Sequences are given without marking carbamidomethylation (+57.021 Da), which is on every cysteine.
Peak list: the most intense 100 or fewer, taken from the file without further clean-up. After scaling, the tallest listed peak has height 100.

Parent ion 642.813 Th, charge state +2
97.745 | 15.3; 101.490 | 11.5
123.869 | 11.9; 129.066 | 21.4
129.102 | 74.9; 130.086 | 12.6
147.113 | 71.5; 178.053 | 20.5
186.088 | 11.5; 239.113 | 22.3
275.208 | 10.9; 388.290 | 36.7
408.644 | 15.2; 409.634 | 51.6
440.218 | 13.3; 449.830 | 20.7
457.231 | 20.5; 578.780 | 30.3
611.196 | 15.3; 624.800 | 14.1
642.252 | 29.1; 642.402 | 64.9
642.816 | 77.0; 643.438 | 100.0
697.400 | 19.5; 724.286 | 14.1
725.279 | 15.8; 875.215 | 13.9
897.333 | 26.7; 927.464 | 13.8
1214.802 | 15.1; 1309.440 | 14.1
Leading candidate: GAGTADDHGDLKK
Estimated probability: 0.99
Modified residues: none; Bonds covered: 8 of 12; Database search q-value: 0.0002; Measured neutral mass: 1283.611 Da
Annotated peaks: 147.113 = y1 +K | 275.208 = y2 +K | 388.290 = y3 +L | 697.400 = y6 +HGD | 927.464 = y8 +DD | 578.780 = y11^2 +GTA | 129.066 = b2 +GA | 186.088 = b3 +G | 725.279 = b8 | 897.333 = b10 +GD | 129.102 = y1-H2O | 130.086 = y1-NH3 | 642.816 = parent^2

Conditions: Organism of origin: Flavobacterium johnsoniae. The sample: strain: CJ1827 (streptomycin-resistant derivative of ATCC 17061); material: cell lysate; medium: Casitone Yeast Extract (CYE); extract: anti-GFP co-immunoprecipitation after DSSO cross-linking. Protease: trypsin. Instrument used: Q Exactive Plus. Multiply charged fragments may be listed at their singly charged m/z, since the data were charge-deconvoluted.